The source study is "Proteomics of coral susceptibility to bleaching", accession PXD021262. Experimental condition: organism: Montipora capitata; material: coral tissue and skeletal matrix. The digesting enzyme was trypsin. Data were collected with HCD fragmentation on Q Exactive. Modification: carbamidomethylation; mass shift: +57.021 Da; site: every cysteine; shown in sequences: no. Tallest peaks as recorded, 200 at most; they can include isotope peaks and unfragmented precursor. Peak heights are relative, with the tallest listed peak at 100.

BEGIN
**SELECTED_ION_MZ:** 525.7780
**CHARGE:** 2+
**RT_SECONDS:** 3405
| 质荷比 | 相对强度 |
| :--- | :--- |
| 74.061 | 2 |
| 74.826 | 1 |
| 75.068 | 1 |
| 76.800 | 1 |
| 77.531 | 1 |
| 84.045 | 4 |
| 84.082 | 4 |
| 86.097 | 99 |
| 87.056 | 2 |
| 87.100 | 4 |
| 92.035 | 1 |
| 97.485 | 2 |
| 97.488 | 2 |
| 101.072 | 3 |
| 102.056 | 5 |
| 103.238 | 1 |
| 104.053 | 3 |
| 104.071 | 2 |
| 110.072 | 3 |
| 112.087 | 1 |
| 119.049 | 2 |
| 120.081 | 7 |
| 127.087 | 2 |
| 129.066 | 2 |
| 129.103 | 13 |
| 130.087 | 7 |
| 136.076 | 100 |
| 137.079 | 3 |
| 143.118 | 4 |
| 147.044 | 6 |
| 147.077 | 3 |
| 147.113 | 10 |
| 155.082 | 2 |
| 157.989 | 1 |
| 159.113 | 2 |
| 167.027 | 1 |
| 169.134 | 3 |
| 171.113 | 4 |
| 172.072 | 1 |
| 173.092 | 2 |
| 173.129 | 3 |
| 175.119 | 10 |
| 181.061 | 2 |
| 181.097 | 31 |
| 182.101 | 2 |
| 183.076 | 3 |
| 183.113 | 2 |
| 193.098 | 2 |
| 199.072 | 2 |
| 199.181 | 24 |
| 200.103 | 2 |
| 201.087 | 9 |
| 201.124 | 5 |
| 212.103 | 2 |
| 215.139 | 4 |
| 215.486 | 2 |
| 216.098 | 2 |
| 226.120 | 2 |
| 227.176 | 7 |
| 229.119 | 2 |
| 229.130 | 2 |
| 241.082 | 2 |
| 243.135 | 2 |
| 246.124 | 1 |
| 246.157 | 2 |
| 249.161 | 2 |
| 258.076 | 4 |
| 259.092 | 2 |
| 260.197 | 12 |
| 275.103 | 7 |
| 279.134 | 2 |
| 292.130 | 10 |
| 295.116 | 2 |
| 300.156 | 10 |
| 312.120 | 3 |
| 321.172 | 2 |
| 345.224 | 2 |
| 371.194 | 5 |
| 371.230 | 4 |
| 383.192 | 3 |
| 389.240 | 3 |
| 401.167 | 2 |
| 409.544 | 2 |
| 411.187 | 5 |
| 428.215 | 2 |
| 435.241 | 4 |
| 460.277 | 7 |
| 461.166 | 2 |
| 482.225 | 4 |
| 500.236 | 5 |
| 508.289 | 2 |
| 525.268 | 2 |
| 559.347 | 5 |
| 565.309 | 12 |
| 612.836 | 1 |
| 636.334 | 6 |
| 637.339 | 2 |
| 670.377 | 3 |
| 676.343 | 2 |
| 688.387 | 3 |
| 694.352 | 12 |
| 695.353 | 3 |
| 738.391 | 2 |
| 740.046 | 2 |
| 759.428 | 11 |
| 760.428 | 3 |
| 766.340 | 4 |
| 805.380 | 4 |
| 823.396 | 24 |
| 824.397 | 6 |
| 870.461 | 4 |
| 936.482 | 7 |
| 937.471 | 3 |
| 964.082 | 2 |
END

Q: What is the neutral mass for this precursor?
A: It comes to 1049.541 Da, via (m/z − 1.00728) × 2.

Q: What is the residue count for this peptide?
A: 9 residues in total.

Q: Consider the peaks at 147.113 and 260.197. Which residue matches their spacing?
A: Difference 113.084, in line with leucine or isoleucine (L/I) (residue mass 113.084).

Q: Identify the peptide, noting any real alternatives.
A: YQAEVAELK
Assignment confidence: 0.99

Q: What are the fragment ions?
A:
- imm. E-H2O, 84.045
- imm. K-NH3, 84.082
- imm. L/I, 86.097
- imm. L/I isotope, 87.100
- imm. Q, 101.072
- imm. E, 102.056
- y1-H2O, 129.103
- y1-NH3, 130.087
- imm. Y, 136.076
- imm. Y isotope, 137.079
- int VA-CO, 143.118
- y1, 147.113
- int VA, 171.113
- int AE-CO, 173.092
- int AE-H2O, 183.076
- int QA, 200.103
- int AE, 201.087
- int EV-CO, 201.124
- int EL-CO, 215.139
- int EV, 229.119
- int EL, 243.135
- y2, 260.197
- b2-NH3, 275.103
- b2, 292.130
- int AEV, 300.156
- int AEVA, 371.194
- y3-H2O, 371.230
- y3, 389.240
- int QAEV, 428.215
- y8-H2O++, 435.241
- y4, 460.277
- y5, 559.347
- y6-H2O, 670.377
- y6, 688.387
- y7, 759.428
- y7 isotope, 760.428
- y8-NH3, 870.461

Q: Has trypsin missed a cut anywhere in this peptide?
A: No.